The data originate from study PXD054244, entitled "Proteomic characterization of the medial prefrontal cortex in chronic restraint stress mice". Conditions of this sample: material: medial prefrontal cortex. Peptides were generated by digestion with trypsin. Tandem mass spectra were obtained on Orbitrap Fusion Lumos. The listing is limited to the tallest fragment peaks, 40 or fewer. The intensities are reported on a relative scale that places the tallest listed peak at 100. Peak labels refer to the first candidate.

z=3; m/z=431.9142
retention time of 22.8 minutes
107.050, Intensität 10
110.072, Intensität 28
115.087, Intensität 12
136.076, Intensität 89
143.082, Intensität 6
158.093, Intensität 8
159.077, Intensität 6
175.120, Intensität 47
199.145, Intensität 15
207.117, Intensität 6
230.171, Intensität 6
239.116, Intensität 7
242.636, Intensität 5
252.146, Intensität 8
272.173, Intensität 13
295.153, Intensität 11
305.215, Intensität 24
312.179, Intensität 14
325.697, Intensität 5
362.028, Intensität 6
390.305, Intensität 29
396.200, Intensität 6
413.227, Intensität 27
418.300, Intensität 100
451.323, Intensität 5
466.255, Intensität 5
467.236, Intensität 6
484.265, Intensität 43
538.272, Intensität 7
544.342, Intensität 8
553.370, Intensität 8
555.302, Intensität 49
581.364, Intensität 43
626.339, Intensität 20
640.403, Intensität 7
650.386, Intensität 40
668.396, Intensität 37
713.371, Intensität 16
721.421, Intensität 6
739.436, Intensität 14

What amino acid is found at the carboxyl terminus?
Arginine, i.e. R.

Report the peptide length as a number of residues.
9 residues.

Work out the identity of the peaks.
y1 175.120, y2 312.179, y3 413.227, y3²⁺ 207.117, y4 484.265, y4²⁺ 242.636, y5 555.302, y6 626.339, y7 713.371, b1 418.300, b2 581.364, b3 668.396, b4 739.436, y1-NH3 158.093, y2-NH3 295.153, y3-NH3 396.200, y4-H2O 466.255, y4-NH3 467.236, y5-NH3 538.272, b3-H2O 650.386, b4-H2O 721.421, a1 390.305, a2 553.370, a3 640.403, AA-CO internal 115.087, AA internal 143.082, SA internal 159.077, TH internal 239.116, imm H 110.072, imm Y 136.076, intact tag 305.215

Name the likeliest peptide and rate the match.
[TMTpro]-LYSAAATHR
Confidence: 99%

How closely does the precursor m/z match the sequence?
With a calculated m/z of 431.9127, the error comes to +3.5 ppm.